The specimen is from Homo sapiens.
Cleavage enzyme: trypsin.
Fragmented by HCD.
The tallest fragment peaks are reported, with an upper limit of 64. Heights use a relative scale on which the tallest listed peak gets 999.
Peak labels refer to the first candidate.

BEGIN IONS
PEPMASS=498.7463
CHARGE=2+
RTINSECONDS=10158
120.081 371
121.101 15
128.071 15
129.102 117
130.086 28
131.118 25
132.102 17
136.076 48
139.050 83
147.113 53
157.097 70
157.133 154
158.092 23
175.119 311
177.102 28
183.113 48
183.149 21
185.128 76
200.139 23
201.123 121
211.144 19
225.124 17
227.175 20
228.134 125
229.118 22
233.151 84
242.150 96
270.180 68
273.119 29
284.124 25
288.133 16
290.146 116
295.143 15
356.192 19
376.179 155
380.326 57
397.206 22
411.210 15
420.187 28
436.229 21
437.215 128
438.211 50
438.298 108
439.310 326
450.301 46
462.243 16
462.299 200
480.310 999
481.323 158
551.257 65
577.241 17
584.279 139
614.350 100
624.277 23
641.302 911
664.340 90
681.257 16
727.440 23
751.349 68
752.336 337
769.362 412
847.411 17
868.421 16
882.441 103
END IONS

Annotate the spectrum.
Imm-F 120.081
y1-NH3 158.092
y1 175.119
a2 200.139
b2 228.134
int LQ 242.150
y2-NH3 273.119
y2 290.146
int FF 295.143
b3 356.192
y6-H2O 2+ 376.179
y3-NH3 420.187
y3 437.215
y4 584.279
y5-NH3 624.277
y5 641.302
y6-H2O 751.349
y6-NH3 752.336
y6 769.362
y7 882.441

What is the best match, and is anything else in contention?
[Carbamyl]-ALQGFFDR
Estimated probability: 0.99

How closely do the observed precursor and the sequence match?
Theory gives m/z 498.7485; the error is then -4.4 ppm.

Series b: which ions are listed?
b2 and b3.

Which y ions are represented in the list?
y1, y2, y3, y4, y5, y6 and y7.